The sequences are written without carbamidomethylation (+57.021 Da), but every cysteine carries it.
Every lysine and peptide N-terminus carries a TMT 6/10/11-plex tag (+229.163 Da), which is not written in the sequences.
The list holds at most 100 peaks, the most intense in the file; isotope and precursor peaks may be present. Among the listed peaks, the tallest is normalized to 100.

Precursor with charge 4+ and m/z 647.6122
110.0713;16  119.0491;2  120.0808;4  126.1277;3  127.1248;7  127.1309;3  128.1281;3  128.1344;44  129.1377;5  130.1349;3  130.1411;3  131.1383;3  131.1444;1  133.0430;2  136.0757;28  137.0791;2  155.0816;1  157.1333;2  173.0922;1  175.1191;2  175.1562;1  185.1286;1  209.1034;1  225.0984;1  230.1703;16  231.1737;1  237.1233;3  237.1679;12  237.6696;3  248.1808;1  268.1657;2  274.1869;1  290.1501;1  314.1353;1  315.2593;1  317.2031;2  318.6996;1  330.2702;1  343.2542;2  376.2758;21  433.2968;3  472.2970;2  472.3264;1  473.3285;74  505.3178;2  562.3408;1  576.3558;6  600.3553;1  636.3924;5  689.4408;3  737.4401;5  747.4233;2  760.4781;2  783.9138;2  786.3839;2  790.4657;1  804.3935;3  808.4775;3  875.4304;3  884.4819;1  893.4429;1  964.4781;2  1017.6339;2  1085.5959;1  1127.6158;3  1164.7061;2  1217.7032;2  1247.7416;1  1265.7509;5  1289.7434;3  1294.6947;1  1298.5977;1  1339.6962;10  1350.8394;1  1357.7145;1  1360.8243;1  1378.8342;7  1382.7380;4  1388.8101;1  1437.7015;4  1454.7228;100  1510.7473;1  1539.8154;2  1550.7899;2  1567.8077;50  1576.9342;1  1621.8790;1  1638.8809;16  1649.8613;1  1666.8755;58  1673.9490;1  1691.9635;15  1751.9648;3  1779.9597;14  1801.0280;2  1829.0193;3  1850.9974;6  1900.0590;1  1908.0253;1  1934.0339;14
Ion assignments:
* 110.0713 = imm(H)
* 120.0808 = imm(F)
* 126.1277 = reporter ion
* 127.1248 = reporter ion
* 127.1309 = reporter ion
* 128.1281 = reporter ion
* 128.1344 = reporter ion
* 129.1377 = reporter ion
* 130.1349 = reporter ion
* 130.1411 = reporter ion
* 131.1383 = reporter ion
* 131.1444 = reporter ion
* 136.0757 = imm(Y)
* 137.0791 = imm(Y) iso1
* 155.0816 = internal-AT-H2O
* 157.1333 = internal-IA-CO
* 173.0922 = internal-AT
* 185.1286 = internal-IA
* 225.0984 = internal-HS
* 230.1703 = whole tag
* 231.1737 = whole tag iso1
* 237.1679 = y2(2+)
* 237.6696 = y2(2+) iso1
* 315.2593 = a1
* 318.6996 = y3(2+)
* 343.2542 = b1
* 376.2758 = y1
* 472.2970 = b2
* 473.3285 = y2
* 600.3553 = b3
* 636.3924 = y3
* 737.4401 = y4
* 747.4233 = b4
* 790.4657 = y5-H2O
* 808.4775 = y5
* 884.4819 = b5
* 1127.6158 = b7
* 1339.6962 = b9
* 1437.7015 = b10-NH3
* 1454.7228 = b10
* 1539.8154 = a11
* 1550.7899 = b11-NH3
* 1567.8077 = b11
* 1638.8809 = a12
* 1649.8613 = b12-NH3
* 1666.8755 = b12
* 1751.9648 = a13
* 1779.9597 = b13
* 1850.9974 = b14
* 1934.0339 = b15-H2O
Candidate: IEQFHSRPDDIVIATYPK
Probability: 0.99
Calculated monoisotopic mass: 2586.4212 Da
From protein: Sulfotransferase 1B1 (SULT1B1, O43704)
Measured neutral mass: 2586.420 Da
Order not fixed by the main ion series: S6-R7, P8-D9

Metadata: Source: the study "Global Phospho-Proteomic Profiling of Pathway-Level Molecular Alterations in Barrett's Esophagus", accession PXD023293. The biological source of the sample is Homo sapiens. Experimental condition: material: esophageal biopsy; multiplexed: Barrett's esophagus, paired adjacent normal and non-Barrett's control biopsies. Proteolysis: trypsin. The instrument was Q Exactive HF-X. Fragment m/z values are singly charged equivalents where a charge could be assigned, and as recorded otherwise.